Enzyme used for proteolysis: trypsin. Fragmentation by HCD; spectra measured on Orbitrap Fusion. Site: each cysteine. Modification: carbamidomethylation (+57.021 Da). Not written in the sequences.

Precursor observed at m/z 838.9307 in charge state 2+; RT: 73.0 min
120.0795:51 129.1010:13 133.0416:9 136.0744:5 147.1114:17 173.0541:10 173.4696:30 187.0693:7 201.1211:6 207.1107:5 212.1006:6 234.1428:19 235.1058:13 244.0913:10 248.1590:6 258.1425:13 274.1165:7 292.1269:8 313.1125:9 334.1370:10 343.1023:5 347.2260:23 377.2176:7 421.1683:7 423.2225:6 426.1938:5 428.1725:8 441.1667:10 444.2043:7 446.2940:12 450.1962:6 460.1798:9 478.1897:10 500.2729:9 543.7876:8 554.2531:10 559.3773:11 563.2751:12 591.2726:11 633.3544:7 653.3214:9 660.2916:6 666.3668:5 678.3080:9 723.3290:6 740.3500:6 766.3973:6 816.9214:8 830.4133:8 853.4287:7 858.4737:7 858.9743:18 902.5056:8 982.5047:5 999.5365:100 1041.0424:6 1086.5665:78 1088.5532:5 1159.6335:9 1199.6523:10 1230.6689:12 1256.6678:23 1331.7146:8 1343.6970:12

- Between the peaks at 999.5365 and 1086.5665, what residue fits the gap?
  The observed gap, 87.0300, agrees with the residue mass of serine (S), 87.0320.

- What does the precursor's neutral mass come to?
  1675.847 Da. Working: subtract the proton mass 1.00728 from the m/z, then multiply by 2.

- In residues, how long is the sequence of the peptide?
  16 residues long.

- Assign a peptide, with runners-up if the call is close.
    ADFSGLSPNNDLVLSK (very strong)

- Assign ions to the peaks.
  Imm-F 120.0795
y_1-18 129.1010
y_1 147.1114
b_2 187.0693
int. LS 201.1211
int. FS-28 207.1107
int. PN 212.1006
y_2 234.1428
int. FS 235.1058
int. SGL 258.1425
int. FSG-18 274.1165
int. FSG 292.1269
b_3 334.1370
y_3 347.2260
b_4 421.1683
int. PNND 441.1667
y_4 446.2940
a_5 450.1962
b_5-18 460.1798
b_5 478.1897
y_9^2 500.2729
y_10^2 543.7876
int. PNNDL 554.2531
y_5 559.3773
a_6 563.2751
b_6 591.2726
int. PNNDLV 653.3214
b_7-18 660.2916
b_7 678.3080
p-17^2 830.4133
y_9-17 982.5047
y_9 999.5365
y_10 1086.5665
y_11 1199.6523
y_12 1256.6678
y_13 1343.6970

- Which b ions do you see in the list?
  b2, b3, b4, b5, b6 and b7.

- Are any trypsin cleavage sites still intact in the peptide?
  None.